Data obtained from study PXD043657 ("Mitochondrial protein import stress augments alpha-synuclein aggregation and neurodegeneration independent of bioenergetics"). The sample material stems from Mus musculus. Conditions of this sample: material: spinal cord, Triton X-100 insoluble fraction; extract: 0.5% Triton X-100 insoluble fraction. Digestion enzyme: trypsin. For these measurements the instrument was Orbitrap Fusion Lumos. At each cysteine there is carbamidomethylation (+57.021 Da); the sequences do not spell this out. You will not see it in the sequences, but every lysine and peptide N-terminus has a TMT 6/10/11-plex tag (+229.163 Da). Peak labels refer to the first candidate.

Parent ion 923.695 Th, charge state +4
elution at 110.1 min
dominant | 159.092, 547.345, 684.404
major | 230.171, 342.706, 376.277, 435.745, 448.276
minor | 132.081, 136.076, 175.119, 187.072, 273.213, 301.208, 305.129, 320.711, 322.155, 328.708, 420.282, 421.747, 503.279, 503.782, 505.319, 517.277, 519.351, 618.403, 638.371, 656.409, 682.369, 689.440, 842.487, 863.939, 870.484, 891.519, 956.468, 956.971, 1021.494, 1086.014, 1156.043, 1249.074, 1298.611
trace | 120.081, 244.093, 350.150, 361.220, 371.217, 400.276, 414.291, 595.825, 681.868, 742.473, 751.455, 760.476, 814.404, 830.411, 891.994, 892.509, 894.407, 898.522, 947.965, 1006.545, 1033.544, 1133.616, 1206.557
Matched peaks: y_1 +K = 376.277, y_2 +E = 505.319, y_3 +L = 618.403, y_4 +A = 689.440, y_5 +A = 760.476, y_6 +M = 891.519, y_7 +D = 1006.545, y_7++ = 503.782, y_10++ +ARE = 681.868, y_15++ = 956.468, b_1 +A = 301.208, b_2 +F = 448.276, b_3 +V = 547.345, b_4 +H = 684.404, b_4++ = 342.706, b_5 +W = 870.484, b_5++ = 435.745, b_6 +Y = 1033.544, b_6++ = 517.277, y_5-H2O = 742.473, y_15-NH3++ = 947.965, a_1 = 273.213, a_2 = 420.282, a_3 = 519.351, a_4 = 656.409, a_5 = 842.487, int(GE) = 187.072, int(GEG) = 244.093, int(WY-CO) = 322.155, int(WY) = 350.150, immonium F = 120.081, immonium Y = 136.076, immonium W = 159.092, tag ion = 230.171, y_10++ 13C = 682.369, y_15++ 13C = 956.971
First choice: AFVHWYVGEGM(ox)EEGEFSEAREDMAALEK
Probability: 99%
Runners-up: none close
PTMs: oxidation on M11 | Calculated monoisotopic mass: 3690.7376 Da | Share of listed intensity explained: 82% | Cleavages seen: 15 of 27